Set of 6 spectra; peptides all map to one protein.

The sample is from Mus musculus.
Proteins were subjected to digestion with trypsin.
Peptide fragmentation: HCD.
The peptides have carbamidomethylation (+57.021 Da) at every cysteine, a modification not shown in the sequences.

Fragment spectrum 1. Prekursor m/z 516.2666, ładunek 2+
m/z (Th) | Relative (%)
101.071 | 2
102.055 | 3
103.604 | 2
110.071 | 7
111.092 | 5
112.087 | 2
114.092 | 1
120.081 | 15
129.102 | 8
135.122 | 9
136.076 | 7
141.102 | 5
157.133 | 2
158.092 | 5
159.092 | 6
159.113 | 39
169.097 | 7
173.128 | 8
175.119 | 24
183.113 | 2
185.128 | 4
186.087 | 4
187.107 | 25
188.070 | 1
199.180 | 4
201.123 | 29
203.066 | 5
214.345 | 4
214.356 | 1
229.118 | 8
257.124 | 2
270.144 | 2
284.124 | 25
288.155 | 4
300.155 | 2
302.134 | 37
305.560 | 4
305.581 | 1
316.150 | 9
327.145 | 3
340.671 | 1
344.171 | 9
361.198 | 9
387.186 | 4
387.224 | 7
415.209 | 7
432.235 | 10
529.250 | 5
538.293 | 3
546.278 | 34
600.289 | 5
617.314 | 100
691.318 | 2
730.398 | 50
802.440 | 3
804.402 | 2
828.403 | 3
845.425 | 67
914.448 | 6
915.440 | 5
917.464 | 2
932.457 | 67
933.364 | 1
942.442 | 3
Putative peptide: VSDIANAWR
Probability: 99%
Explained peaks: 112.087: R-NH3 immonium; 157.133: int(IA-CO); 158.092: y1-NH3; 159.092: W immonium; 159.113: a2; 169.097: b2-H2O; 175.119: y1; 185.128: int(IA); 186.087: int(AN); 187.107: b2; 201.123: int(DI-CO); 203.066: int(SD); 229.118: int(DI); 257.124: int(ANA); 284.124: b3-H2O; 300.155: int(DIA); 302.134: b3; 316.150: int(SDI); 344.171: y2-NH3; 361.198: y2; 387.186: int(SDIA); 415.209: y3-NH3; 432.235: y3; 529.250: y4-NH3; 546.278: y4; 617.314: y5; 730.398: y6; 828.403: y7-NH3; 845.425: y7; 914.448: y8-H2O; 932.457: y8

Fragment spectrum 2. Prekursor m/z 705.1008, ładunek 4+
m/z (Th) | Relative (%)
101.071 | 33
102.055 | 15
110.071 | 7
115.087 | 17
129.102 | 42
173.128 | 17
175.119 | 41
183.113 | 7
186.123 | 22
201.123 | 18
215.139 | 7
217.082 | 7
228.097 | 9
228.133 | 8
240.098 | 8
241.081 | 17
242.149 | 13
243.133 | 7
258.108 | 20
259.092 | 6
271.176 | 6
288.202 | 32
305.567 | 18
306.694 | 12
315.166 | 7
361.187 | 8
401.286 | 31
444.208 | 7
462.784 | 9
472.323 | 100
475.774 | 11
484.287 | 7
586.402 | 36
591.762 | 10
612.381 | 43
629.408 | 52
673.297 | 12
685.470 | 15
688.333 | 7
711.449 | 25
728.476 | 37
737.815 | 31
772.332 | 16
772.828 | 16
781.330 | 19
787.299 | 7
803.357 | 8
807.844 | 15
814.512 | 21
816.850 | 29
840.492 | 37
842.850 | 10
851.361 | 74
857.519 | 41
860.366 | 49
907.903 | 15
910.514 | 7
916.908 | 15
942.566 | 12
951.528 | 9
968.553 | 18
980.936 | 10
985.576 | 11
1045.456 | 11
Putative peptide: GKEEMLNQHDYESASLQEVR[Deamidated]ALLR
Probability: 90%
Explained peaks: 101.071: Q immonium; 102.055: E immonium; 110.071: H immonium; 173.128: int(SL-CO); 175.119: y1; 183.113: int(SL-H2O); 186.123: b2; 201.123: int(SL); 217.082: int(ES); 228.133: int(LN); 240.098: int(QE-H2O); 241.081: int(EE-H2O); 242.149: int(LQ); 258.108: int(QE); 259.092: int(EE); 271.176: y2-NH3; 288.202: y2; 306.694: y5-NH3++; 315.166: b3; 401.286: y3; 444.208: b4; 472.323: y4; 484.287: y8-H2O++; 591.762: b10++; 612.381: y5-NH3; 629.408: y5; 673.297: b11++; 688.333: b6; 711.449: y6-NH3; 728.476: y6; 737.815: b12++; 772.332: b13-H2O++; 772.828: b13-H2O++ iso1; 781.330: b13++; 807.844: b14-H2O++; 816.850: b14++; 840.492: y7-NH3; 851.361: b15-H2O++; 857.519: y7; 860.366: b15++; 907.903: b16-H2O++; 916.908: b16++; 968.553: y8-NH3; 980.936: b17++; 985.576: y8; 1045.456: b18++

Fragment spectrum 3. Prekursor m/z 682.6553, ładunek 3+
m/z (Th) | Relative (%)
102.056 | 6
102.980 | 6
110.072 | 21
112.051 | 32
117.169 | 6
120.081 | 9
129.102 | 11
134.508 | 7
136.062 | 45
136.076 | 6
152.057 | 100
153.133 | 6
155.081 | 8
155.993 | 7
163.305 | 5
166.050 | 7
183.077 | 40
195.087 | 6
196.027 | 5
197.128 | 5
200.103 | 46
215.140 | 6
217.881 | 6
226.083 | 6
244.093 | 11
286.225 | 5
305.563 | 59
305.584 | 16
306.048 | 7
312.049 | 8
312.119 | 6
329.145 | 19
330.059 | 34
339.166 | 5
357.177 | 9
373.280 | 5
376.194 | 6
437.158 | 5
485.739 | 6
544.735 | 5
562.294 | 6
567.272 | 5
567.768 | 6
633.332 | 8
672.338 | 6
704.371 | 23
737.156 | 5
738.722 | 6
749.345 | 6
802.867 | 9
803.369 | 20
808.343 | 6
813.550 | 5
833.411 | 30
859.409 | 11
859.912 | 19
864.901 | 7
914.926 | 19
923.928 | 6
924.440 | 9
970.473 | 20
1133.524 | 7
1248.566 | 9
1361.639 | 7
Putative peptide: AQELNELDYHEAASVNSR
Probability: 99%
Explained peaks: 102.056: E immonium; 110.072: H immonium; 136.076: Y immonium; 183.077: b2-NH3; 200.103: b2; 312.119: b3-NH3; 329.145: b3; 339.166: int(ELN-H2O); 357.177: int(ELN); 376.194: y3; 485.739: y9++; 562.294: y5; 567.272: y10++; 633.332: y6; 704.371: y7; 802.867: y14++; 833.411: y8; 859.409: y15++; 859.912: y15++ iso1; 914.926: y16-H2O++; 923.928: y16++; 970.473: y9; 1133.524: y10; 1248.566: y11; 1361.639: y12

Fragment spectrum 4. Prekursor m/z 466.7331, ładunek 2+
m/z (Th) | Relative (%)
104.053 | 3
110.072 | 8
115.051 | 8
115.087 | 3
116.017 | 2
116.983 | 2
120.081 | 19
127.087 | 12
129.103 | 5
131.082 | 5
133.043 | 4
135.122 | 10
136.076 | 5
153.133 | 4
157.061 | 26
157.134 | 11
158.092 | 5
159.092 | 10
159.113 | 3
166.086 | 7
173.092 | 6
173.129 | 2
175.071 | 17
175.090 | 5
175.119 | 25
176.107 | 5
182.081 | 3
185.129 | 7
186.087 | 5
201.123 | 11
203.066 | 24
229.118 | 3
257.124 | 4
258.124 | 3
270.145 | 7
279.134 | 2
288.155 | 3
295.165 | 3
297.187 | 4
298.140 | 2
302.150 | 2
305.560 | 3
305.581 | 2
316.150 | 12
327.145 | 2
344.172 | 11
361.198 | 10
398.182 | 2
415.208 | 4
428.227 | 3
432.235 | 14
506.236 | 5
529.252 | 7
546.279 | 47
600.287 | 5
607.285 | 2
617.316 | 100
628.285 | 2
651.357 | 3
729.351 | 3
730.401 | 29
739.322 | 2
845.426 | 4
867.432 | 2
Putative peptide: SDIANAWR
Probability: 99%
Explained peaks: 157.134: int(IA-CO); 158.092: y1-NH3; 159.092: W immonium; 175.071: a2; 175.119: y1; 185.129: int(IA); 186.087: int(AN); 201.123: int(DI-CO); 203.066: b2; 229.118: int(DI); 257.124: int(ANA); 258.124: int(AW); 288.155: a3; 298.140: b3-H2O; 316.150: b3; 344.172: y2-NH3; 361.198: y2; 415.208: y3-NH3; 432.235: y3; 529.252: y4-NH3; 546.279: y4; 600.287: y5-NH3; 617.316: y5; 730.401: y6; 845.426: y7

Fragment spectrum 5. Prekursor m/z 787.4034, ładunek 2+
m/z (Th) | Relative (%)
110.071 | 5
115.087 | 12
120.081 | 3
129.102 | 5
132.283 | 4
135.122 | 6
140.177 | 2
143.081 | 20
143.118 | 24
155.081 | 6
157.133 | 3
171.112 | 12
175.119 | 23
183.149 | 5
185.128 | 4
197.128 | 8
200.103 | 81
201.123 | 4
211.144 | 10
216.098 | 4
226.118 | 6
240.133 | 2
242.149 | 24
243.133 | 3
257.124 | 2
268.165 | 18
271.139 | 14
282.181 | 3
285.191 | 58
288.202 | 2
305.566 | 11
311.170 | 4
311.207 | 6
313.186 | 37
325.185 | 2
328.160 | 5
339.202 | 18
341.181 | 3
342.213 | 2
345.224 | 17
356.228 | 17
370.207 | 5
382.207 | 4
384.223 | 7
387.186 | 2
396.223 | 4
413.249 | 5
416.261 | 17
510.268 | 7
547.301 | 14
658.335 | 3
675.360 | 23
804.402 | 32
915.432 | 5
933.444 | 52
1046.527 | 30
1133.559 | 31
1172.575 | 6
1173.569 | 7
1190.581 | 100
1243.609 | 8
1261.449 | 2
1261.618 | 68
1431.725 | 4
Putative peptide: AAGLAGSLEEQMAGLR
Probability: 99%
Explained peaks: 115.087: a2; 143.081: b2; 143.118: int(GL-CO); 157.133: int(LA-CO); 171.112: int(GL); 175.119: y1; 185.128: int(LA); 200.103: b3; 201.123: int(SL); 216.098: int(AGS); 242.149: int(AGL); 243.133: int(LE); 285.191: a4; 288.202: y2; 313.186: b4; 345.224: y3; 356.228: a5; 384.223: b5; 387.186: int(GSLE); 416.261: y4; 510.268: b7-H2O; 547.301: y5; 658.335: y6-NH3; 675.360: y6; 804.402: y7; 915.432: y8-H2O; 933.444: y8; 1046.527: y9; 1133.559: y10; 1172.575: y11-H2O; 1173.569: y11-H2O iso1; 1190.581: y11; 1243.609: y12-H2O; 1261.618: y12; 1431.725: y14

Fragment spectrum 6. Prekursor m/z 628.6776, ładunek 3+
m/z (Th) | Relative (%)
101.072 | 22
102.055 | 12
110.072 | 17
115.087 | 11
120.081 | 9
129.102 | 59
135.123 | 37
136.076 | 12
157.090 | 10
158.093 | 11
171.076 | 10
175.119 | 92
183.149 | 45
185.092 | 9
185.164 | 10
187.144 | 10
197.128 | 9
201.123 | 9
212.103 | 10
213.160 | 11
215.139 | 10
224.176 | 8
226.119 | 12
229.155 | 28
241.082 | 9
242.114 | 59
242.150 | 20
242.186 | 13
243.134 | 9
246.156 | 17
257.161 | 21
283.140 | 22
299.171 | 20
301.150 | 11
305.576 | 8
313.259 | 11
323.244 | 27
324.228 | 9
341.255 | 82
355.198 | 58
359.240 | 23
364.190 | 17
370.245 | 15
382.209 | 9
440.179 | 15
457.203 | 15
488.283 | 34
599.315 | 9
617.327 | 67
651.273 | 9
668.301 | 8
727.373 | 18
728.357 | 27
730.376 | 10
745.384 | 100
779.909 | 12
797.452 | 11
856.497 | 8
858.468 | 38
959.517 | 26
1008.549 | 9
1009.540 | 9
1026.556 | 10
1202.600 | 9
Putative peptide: KLVPSR[Deamidated]DQTLQEELAR
Probability: 90%
Explained peaks: 101.072: Q immonium; 102.055: E immonium; 158.093: y1-NH3; 175.119: y1; 185.092: int(PS); 185.164: int(LV-CO); 187.144: int(TL-CO); 197.128: int(VP); 213.160: int(LV); 215.139: int(TL); 224.176: b2-H2O; 242.150: int(LQ); 242.186: b2; 243.134: int(EL); 246.156: y2; 313.259: a3; 323.244: b3-H2O; 324.228: b3-NH3; 341.255: b3; 359.240: y3; 364.190: y6-H2O++; 457.203: int(PSR[Deamidated]D); 488.283: y4; 599.315: y5-H2O; 617.327: y5; 727.373: y6-H2O; 728.357: y6-NH3; 745.384: y6; 797.452: b7; 858.468: y7; 959.517: y8; 1008.549: b9-H2O; 1009.540: b9-NH3; 1026.556: b9; 1202.600: y10

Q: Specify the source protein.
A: Alpha-actinin-3 (Actn3, O88990).

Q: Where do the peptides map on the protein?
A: VSDIANAWR (374-382), SDIANAWR (375-382), GKEEMLNQHDYESASLQEVRALLR (425-448), AQELNELDYHEAASVNSR (471-488), KLVPSRDQTLQEELAR (622-637), AAGLAGSLEEQMAGLR (670-685).

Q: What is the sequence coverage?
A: They cover 9% of the protein, 83 of its 900 residues.